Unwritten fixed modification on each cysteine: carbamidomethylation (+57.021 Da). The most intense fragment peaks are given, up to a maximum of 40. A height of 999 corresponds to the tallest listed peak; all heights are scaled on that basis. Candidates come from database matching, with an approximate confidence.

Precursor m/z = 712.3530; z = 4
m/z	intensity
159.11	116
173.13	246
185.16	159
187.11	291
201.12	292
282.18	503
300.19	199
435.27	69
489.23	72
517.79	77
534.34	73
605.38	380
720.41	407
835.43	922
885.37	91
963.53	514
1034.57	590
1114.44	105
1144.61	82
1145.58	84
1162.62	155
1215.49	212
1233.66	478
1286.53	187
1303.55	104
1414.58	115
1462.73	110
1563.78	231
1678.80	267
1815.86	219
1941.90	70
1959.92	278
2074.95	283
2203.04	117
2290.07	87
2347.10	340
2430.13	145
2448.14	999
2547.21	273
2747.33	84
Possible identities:
1) VSLVTGSKDGSHDTNDAQAKDDAVRLF (99%)
PTMs: none
Elemental formula: C119H192N36O45
Bond coverage: 22 of 26
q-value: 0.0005
Observed mass: 2845.383 Da
Stretches of unproven order: G10-S11, N15-D16, R25-F27
Fragment annotation: 159.11: a2, 173.13: int. SL-CO, 187.11: b2, 201.12: int. SL, 282.18: b3-H2O, 300.19: b3, 435.27: y3, 517.79: y9++, 534.34: y4, 605.38: y5, 720.41: y6, 835.43: y7, 963.53: y8, 1034.57: y9, 1144.61: y10-H2O, 1162.62: y10, 1233.66: y11, 1462.73: y13, 1563.78: y14, 1678.80: y15, 1815.86: y16, 1941.90: y18-H2O, 1959.92: y18, 2074.95: y19, 2203.04: y20, 2290.07: y21, 2347.10: y22, 2430.13: y23-H2O, 2448.14: y23, 2547.21: y24, 2747.33: y26

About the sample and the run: Sampled organism(s): Caenorhabditis elegans. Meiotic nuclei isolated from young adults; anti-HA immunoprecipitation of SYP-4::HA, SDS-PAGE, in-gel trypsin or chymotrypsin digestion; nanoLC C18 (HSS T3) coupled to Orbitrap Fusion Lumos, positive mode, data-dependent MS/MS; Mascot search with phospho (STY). Recorded for this sample: strain: syp-4::ha(ie29); gfp::cosa-1(meIs8); genotype: HA-tagged SYP-4, GFP-tagged COSA-1; material: meiotic nuclei from germline; time: young adult (48 hours after L1); medium: peptone-enriched nematode growth medium with E. coli OP50; treatment: bait: anti-HA antibody (SYP-4::HA); extract: anti-HA immunoprecipitation, in-gel digestion. Digest: chymotrypsin.